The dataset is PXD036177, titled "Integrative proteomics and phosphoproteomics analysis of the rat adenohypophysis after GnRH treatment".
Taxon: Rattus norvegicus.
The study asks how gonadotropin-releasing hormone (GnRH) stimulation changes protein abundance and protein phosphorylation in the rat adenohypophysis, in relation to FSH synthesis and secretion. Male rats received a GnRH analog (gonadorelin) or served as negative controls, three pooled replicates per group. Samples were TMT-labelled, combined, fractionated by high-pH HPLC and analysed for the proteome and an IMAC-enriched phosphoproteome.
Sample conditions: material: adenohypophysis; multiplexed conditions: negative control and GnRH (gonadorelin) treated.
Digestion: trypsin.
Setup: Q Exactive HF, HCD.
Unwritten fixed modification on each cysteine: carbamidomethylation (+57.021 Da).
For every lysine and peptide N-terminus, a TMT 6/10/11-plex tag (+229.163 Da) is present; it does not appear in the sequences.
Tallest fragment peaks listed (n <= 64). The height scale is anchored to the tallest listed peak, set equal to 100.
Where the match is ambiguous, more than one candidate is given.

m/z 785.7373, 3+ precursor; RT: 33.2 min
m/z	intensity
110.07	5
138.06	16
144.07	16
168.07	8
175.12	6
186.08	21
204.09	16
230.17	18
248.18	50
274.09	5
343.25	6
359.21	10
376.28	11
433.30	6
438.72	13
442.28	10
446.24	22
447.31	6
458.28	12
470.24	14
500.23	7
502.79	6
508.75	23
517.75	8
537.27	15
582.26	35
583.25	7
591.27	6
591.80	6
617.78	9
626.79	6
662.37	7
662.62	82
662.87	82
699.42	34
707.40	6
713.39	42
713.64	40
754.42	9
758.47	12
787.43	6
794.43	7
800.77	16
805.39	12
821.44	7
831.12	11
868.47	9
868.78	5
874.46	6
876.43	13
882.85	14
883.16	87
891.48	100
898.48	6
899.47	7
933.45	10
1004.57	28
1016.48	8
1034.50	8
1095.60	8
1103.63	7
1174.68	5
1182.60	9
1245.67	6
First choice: FCPGNAGTM[Oxidation]AVLPSGAHPVAR, confident
Modified residues: oxidation on M9
Elemental formula: C99[13C]4H164N29[15N]O29S2
Species: Rattus norvegicus
Order not shown by the fragments: F1-C2, P3-N5, G15-H17, P18-A20
Peak labels: [(175.12, "y(1)+"), (442.28, "y(4)+"), (707.40, "y(7)+"), (794.43, "y(8)+"), (891.48, "y(9)+"), (446.24, "y(9)++"), (1004.57, "y(10)+"), (502.79, "y(10)++"), (1103.63, "y(11)+"), (1174.68, "y(12)+"), (537.27, "b(2)+"), (805.39, "b(5)+"), (876.43, "b(6)+"), (933.45, "b(7)+"), (1034.50, "b(8)+"), (874.46, "y(9)-NH3+"), (1016.48, "b(8)-H2O+"), (110.07, "immonium H"), (230.17, "tag ion")]